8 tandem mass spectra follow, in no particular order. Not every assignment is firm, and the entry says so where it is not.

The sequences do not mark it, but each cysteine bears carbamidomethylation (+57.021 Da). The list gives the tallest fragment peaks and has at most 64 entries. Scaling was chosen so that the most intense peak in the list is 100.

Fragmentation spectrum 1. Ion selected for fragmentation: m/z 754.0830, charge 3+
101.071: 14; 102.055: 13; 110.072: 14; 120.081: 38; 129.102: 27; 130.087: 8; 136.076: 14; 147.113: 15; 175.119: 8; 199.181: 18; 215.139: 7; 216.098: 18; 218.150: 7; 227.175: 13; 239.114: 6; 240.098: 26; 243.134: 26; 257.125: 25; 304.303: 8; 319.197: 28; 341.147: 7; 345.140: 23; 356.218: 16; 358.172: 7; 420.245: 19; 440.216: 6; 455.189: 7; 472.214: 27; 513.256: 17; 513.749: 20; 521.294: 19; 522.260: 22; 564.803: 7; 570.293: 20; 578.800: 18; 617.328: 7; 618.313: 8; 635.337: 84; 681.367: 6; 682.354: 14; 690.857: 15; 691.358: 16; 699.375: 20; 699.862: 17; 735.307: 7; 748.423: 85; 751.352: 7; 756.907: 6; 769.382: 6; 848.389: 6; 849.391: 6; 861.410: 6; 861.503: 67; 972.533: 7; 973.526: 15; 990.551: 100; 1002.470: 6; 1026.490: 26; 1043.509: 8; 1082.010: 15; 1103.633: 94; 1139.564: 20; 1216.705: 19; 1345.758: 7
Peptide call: QQSKKVSQ[Deamidated]EILELLNTTTAK
Est. probability: 0.70
Runners-up: QQSKKVSQEILELLNTTTAK via the M+1 peak - 0.15; Q[Deamidated]QSKKVSQEILELLNTTTAK - 0.10
Ion assignments for the first candidate: 147.113 y1 +K | 218.150 y2 +A | 319.197 y3 +T | 420.245 y4 +T | 521.294 y5 +T | 635.337 y6 +N | 748.423 y7 +L | 861.503 y8 +L | 990.551 y9 +E | 1103.633 y10 +L | 1216.705 y11 +I | 1345.758 y12 +E | 257.125 b2 +QQ | 129.102 y1-H2O | 130.087 y1-NH3 | 617.328 y6-H2O | 618.313 y6-NH3 | 972.533 y9-H2O | 973.526 y9-NH3 | 239.114 b2-H2O | 240.098 b2-NH3 | 101.071 a1 | 199.181 internal IL-CO | 215.139 internal EI-CO | 216.098 internal QS | 227.175 internal IL | 243.134 internal EI | 356.218 internal EIL | 102.055 immonium E

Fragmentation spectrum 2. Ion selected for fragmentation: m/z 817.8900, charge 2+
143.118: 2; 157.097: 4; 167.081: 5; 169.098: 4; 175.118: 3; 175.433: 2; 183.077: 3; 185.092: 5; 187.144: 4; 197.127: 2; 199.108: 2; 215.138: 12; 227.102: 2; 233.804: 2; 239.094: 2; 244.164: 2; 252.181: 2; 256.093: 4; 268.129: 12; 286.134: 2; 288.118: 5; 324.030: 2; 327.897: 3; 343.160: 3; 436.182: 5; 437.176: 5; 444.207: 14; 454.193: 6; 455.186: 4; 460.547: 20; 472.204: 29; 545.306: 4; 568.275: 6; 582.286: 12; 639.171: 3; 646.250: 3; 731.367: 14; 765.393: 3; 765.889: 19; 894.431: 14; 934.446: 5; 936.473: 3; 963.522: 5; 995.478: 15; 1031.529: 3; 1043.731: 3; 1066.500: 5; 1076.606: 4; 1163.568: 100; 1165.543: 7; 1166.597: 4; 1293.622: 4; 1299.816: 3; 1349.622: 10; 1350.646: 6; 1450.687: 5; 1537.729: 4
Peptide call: PSTGEPATYGELQQ[Deamidated]R
Est. probability: 0.50
Runners-up: PSTGEPATYGELQ[Deamidated]QR - 0.50
Localization is not certain.
Ion assignments for the first candidate: 175.118 y1 +R | 545.306 y4 +LQQ[Deamidated] | 731.367 y6 +GE | 894.431 y7 +Y | 995.478 y8 +T | 1066.500 y9 +A | 1163.568 y10 +P | 582.286 y10^2 | 1349.622 y12 +GE | 1450.687 y13 +T | 1537.729 y14 +S | 185.092 b2 +PS | 286.134 b3 +T | 343.160 b4 +G | 472.204 b5 +E | 167.081 b2-H2O | 268.129 b3-H2O | 454.193 b5-H2O | 157.097 a2 | 444.207 a5 | 169.098 internal PA | 199.108 internal EP-CO | 227.102 internal EP | 288.118 internal TGE

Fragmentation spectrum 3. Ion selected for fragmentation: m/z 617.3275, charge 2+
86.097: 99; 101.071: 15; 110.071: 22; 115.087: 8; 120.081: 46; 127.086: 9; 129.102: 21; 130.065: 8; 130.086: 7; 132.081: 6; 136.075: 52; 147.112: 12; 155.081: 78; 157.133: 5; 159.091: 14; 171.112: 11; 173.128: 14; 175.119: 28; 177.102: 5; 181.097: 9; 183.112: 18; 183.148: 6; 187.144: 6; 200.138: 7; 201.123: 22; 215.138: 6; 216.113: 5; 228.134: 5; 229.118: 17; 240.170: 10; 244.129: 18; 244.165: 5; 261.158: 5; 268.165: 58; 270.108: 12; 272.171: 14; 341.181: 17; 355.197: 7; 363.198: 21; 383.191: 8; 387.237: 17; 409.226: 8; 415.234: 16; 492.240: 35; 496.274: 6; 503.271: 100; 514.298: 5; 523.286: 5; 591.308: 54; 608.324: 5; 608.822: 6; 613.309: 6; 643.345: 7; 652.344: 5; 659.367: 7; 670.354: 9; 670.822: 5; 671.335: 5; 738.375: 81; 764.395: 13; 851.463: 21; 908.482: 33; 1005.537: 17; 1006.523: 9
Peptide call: LDPGLFVESTR
Est. probability: 0.99
Runners-up: none found
Precursor mass error: +0.3 ppm
Cleavages seen: 8 of 10
Residues whose order the peaks leave open: L1-D2, S9-T10
Ion assignments: 175.119 y1 +R | 363.198 y3 +ST | 492.240 y4 +E | 591.308 y5 +V | 738.375 y6 +F | 851.463 y7 +L | 908.482 y8 +G | 1005.537 y9 +P | 503.271 y9^2 | 229.118 b2 +LD | 383.191 b4 +PG | 496.274 b5 +L | 643.345 b6 +F | 201.123 a2 | 355.197 a4 | 608.324 precursor-H2O^2 | 127.086 internal PG-CO | 155.081 internal PG | 171.112 internal GL | 261.158 internal LF | 268.165 internal PGL | 270.108 internal DPG | 415.234 internal PGLF | 514.298 internal PGLFV | 86.097 immonium L/I | 120.081 immonium F | 608.822 precursor-H2O^2 13C

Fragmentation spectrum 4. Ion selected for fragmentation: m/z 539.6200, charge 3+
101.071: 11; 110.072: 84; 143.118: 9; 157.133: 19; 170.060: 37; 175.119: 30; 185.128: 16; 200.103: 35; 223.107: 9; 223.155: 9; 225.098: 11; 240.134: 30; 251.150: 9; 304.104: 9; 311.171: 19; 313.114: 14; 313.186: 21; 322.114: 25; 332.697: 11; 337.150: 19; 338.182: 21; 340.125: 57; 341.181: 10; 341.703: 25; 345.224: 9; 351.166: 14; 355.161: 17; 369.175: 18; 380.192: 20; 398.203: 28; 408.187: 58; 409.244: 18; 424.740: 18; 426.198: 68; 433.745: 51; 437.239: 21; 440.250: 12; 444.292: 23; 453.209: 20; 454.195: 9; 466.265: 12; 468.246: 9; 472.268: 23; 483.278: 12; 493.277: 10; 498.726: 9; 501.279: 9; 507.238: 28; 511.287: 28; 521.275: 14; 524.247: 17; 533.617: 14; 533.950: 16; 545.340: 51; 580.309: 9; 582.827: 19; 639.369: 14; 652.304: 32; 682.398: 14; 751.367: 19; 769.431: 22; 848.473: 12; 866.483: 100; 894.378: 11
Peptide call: [Acetyl]-CHLAQVPSHTVVAR
Est. probability: 0.90
Runners-up: none found
Precursor mass error: +8.0 ppm
Cleavages seen: 11 of 13
Residues whose order the peaks leave open: A4-Q5, V12-A13
Ion assignments: 175.119 y1 +R | 345.224 y3 +VA | 444.292 y4 +V | 545.340 y5 +T | 682.398 y6 +H | 341.703 y6^2 | 769.431 y7 +S | 866.483 y8 +P | 433.745 y8^2 | 483.278 y9^2 +V | 582.827 y11^2 +AQ | 639.369 y12^2 +L | 472.268 y13^3 +H | 332.697 y6-H2O^2 | 848.473 y8-H2O | 424.740 y8-H2O^2 | 533.617 precursor-H2O^3 | 313.186 internal LAQ | 338.182 internal HTV | 101.071 immonium Q | 110.072 immonium H | 533.950 precursor-H2O^3 13C

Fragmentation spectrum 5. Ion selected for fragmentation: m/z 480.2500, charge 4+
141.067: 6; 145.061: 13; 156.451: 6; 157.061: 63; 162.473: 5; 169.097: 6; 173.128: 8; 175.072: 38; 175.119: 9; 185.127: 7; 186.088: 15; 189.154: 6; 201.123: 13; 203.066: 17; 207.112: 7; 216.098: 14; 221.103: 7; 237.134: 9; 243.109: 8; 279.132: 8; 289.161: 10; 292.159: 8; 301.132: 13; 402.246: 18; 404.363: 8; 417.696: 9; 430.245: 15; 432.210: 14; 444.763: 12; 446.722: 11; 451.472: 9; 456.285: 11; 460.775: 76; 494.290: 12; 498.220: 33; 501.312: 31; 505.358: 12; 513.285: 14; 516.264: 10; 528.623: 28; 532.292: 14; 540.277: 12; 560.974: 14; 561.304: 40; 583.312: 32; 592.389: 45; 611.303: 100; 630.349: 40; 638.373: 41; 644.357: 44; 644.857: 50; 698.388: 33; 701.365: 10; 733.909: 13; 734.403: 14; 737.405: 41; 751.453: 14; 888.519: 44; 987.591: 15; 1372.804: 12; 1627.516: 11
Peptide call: SDGGQSVYHVHLHVLGGR
Est. probability: 0.90
Runners-up: none found
Precursor mass error: +5.4 ppm
Cleavages seen: 11 of 17
Residues whose order the peaks leave open: S1-D2, G3-Q5, S6-V7, Y8-H9
Ion assignments: 175.119 y1 +R | 289.161 y3 +GG | 402.246 y4 +L | 501.312 y5 +V | 638.373 y6 +H | 751.453 y7 +L | 888.519 y8 +H | 444.763 y8^2 | 987.591 y9 +V | 494.290 y9^2 | 644.357 y11^2 +YH | 737.405 y13^2 +SV | 203.066 b2 +SD | 175.072 a2 | 243.109 internal GGQ | 644.857 y11^2 13C

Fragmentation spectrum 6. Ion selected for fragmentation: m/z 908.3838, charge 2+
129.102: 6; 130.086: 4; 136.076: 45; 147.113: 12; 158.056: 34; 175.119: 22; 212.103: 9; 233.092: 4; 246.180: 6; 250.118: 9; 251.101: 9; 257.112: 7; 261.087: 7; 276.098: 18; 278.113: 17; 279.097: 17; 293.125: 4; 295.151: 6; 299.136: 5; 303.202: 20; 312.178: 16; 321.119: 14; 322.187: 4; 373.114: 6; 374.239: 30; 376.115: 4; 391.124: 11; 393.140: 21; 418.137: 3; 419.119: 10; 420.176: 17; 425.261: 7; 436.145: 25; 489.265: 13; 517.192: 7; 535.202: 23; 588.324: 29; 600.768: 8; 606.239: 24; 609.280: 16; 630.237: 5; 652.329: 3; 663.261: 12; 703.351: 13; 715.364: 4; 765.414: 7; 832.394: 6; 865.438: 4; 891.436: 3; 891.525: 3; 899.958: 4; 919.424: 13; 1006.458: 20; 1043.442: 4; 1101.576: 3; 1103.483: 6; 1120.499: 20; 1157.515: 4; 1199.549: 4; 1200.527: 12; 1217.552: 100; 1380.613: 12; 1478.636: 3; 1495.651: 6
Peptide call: [Carbamyl]-NYDYPNSSEDYIHR
Est. probability: 0.99
Runners-up: none found
Precursor mass error: +1.9 ppm
Cleavages seen: 13 of 13
Residues whose order the peaks leave open: none
Ion assignments: 175.119 y1 +R | 312.178 y2 +H | 425.261 y3 +I | 588.324 y4 +Y | 703.351 y5 +D | 832.394 y6 +E | 919.424 y7 +S | 1006.458 y8 +S | 1120.499 y9 +N | 1217.552 y10 +P | 609.280 y10^2 | 1380.613 y11 +Y | 1495.651 y12 +D | 158.056 b1 +[Carbamyl]-N | 321.119 b2 +Y | 436.145 b3 +D | 295.151 y2-NH3 | 1103.483 y9-NH3 | 1199.549 y10-H2O | 1200.527 y10-NH3 | 600.768 y10-NH3^2 | 418.137 b3-H2O | 419.119 b3-NH3 | 293.125 a2 | 212.103 internal PN | 251.101 internal YD-CO | 279.097 internal YD | 299.136 internal PNS | 630.237 internal PNSSED | 136.076 immonium Y

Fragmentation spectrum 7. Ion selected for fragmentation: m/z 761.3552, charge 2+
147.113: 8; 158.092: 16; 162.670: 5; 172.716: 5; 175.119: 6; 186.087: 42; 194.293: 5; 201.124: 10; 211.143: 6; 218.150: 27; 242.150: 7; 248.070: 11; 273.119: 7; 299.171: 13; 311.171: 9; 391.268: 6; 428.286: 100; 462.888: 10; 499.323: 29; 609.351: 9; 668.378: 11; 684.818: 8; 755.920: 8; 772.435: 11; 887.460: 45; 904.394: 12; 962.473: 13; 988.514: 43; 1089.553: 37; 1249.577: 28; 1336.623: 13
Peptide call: NASCTTN[Deamidated]CLAPLAK
Est. probability: 0.99
Runners-up: none found
Precursor mass error: -0.3 ppm
Cleavages seen: 10 of 13
Residues whose order the peaks leave open: N1-A2, C8-L9, P11-L12
Ion assignments: 147.113 y1 +K | 218.150 y2 +A | 428.286 y4 +PL | 499.323 y5 +A | 772.435 y7 +CL | 887.460 y8 +N[Deamidated] | 988.514 y9 +T | 1089.553 y10 +T | 1249.577 y11 +C | 1336.623 y12 +S | 186.087 b2 +NA | 273.119 b3 +S | 201.124 y2-NH3 | 158.092 a2 | 211.143 internal PL | 248.070 internal SC

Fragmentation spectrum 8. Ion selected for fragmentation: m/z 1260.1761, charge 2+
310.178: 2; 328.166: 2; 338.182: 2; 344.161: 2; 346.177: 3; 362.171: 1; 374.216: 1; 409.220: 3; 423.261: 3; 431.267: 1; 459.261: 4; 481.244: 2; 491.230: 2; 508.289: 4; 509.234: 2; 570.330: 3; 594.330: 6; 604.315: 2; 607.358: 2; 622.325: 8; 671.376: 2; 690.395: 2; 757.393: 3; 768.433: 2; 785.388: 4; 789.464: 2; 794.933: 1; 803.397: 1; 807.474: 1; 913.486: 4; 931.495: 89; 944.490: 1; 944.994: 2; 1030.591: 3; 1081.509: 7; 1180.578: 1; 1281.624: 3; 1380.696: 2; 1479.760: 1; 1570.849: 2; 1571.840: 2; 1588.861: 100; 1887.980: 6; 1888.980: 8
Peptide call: [Acetyl]-YLGKKVTHAVVTVPAYFNDAQR
Est. probability: 0.90
Runners-up: none found
Precursor mass error: +1.7 ppm
Cleavages seen: 7 of 21
Residues whose order the peaks leave open: Y1-K5, V6-A9, P14-D19, A20-R22
Ion assignments: 374.216 y3 +AQR | 1081.509 y9 | 1180.578 y10 +V | 1281.624 y11 +T | 1380.696 y12 +V | 1479.760 y13 +V | 1887.980 y17 | 944.490 y17^2 | 944.994 y17^2 13C | 1888.980 y17 13C

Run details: The sample was prepared from Homo sapiens. The fragmentation method was HCD.